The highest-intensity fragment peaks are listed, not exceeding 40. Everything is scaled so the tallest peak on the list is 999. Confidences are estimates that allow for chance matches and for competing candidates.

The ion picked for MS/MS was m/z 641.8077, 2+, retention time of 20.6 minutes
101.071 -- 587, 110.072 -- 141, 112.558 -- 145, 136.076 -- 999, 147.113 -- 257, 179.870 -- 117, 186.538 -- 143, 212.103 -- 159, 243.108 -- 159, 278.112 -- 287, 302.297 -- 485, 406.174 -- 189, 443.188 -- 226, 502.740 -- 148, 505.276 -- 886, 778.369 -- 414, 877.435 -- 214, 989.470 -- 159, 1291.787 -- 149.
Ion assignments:
  147.11 y(1) +K
  505.28 y(4) +PNF
  778.37 y(7) +SAD
  877.44 y(8) +V
  278.11 b(2) +YN
  406.17 b(3) +Q
  212.10 int PN
  243.11 int NQ
  101.07 imm(Q)
  136.08 imm(Y)
Suggested sequence: YNQVSADPNFK (confident)
PTMs: none; Molecular formula: C57H83N15O19; Precursor error: +1.5 ppm; Explained intensity: 71%; Bond coverage: 5 of 10; From protein: NADH:ubiquinone oxidoreductase 30kDa subunit domain-containing protein (G6F51_004757, A0A9P6YFF5); Species: Rhizopus oryzae; Order not shown by the fragments: Y1-N2, S5-D7, P8-F10

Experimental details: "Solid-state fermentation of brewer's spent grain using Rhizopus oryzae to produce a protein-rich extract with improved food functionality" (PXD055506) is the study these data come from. Organisms in this study: Hordeum vulgare and Rhizopus arrhizus. Experimental condition: treatment: solid-state fermentation with Rhizopus oryzae; material: brewer's spent grain. Protease used: trypsin. The mass spectrometer used was Q Exactive HF, with HCD as the fragmentation method.